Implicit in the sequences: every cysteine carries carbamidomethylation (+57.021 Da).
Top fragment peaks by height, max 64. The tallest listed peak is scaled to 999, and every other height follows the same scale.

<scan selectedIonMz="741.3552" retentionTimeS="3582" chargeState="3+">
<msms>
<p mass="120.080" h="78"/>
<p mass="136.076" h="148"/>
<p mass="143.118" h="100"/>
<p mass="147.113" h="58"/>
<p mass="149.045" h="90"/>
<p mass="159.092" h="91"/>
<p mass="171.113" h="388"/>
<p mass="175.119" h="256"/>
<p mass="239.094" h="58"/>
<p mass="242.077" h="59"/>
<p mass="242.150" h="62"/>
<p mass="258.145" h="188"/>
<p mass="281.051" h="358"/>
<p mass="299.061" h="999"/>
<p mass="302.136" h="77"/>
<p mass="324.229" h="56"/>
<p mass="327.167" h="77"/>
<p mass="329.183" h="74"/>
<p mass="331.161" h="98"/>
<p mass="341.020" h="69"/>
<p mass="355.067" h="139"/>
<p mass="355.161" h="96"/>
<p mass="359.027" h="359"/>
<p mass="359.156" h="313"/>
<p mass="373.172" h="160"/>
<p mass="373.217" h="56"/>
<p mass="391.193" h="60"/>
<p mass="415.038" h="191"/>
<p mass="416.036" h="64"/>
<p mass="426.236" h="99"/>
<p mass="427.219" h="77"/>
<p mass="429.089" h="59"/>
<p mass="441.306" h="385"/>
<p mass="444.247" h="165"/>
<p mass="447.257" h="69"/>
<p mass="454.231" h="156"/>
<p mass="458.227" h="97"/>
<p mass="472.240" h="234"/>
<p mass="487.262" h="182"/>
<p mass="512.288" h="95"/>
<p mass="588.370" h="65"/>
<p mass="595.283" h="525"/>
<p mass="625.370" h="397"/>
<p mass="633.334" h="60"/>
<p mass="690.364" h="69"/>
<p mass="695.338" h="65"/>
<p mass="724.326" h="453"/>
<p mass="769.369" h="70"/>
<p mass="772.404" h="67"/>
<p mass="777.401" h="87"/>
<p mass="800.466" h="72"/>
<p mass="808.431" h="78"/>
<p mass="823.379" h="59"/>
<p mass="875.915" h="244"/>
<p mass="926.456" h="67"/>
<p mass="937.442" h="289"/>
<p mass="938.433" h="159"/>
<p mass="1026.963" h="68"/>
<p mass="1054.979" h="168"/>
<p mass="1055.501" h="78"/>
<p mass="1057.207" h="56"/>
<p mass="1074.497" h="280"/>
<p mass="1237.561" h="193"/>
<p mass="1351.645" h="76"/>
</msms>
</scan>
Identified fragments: y1 +R (175.119); y3 +TD (391.193); y5 +GF (595.283); y6 +E (724.326); y8 +NV (937.442); y9 +H (1074.497); y10 +Y (1237.561); y14++ (875.915); y18++ (1054.979); b2 +IG (171.113); b3 +S (258.145); b4 +D (373.172); b5 +V (472.240); b4-H2O (355.161); b5-H2O (454.231); a2 (143.118); a5 (444.247); internal SDV (302.136); internal GSDV (359.156); imm(F) (120.080); imm(Y) (136.076); imm(W) (159.092)
Best candidate: IGSDVVDWLYHNVEGFTDR
P(correct): 0.99
PTMs: none | Formula: C100H144N26O32 | Calculated mass: 2221.0440 Da | Mass error: -0.1 ppm | From protein: Segment polarity protein dishevelled homolog DVL-3 (DVL3, Q92997) | Residues: 443-461 | Taxon: Homo sapiens | Order taken from the database: V6-L9, N12-V13, G15-F16, T17-D18

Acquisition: Species: Homo sapiens. Fragmentation was done with HCD.